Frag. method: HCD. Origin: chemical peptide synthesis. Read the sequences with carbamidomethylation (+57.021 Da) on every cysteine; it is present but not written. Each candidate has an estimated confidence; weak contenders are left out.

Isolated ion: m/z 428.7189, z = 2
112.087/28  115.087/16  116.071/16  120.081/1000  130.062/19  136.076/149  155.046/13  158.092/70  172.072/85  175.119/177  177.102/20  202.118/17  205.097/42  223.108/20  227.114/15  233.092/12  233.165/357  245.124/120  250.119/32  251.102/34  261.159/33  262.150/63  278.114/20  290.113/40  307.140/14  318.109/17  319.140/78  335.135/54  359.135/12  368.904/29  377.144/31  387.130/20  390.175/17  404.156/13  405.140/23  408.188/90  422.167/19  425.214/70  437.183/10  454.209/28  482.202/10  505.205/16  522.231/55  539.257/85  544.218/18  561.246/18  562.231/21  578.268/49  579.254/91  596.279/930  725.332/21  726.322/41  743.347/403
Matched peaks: 120.081 imm F, 596.279 y5+, 743.347 y6+, 233.165 a2+, 175.119 y1+, 136.076 imm Y, 245.124 y2-NH3+, 579.254 y5-NH3+, 408.188 y3-NH3+, 539.257 y4+, 172.072 int GN, 319.140 int FGN, 158.092 y1-NH3+, 425.214 y3+, 262.150 y2+, 522.231 y4-NH3+, 335.135 int GNY, 205.097 int FG, 726.322 y6-NH3+, 251.102 int YS, 261.159 b2+, 250.119 int NY-CO, 112.087 imm R-NH3, 725.332 y6-H2O+, 278.114 int NY, 223.108 int YS-CO, 177.102 int FG-CO, 422.167 int GNYS, 233.092 int YS-H2O, 482.202 int FGNY
Ranked matches: {"LFGNYSR": 0.99}
Share of listed intensity explained: 90%
Measured neutral mass: 855.423 Da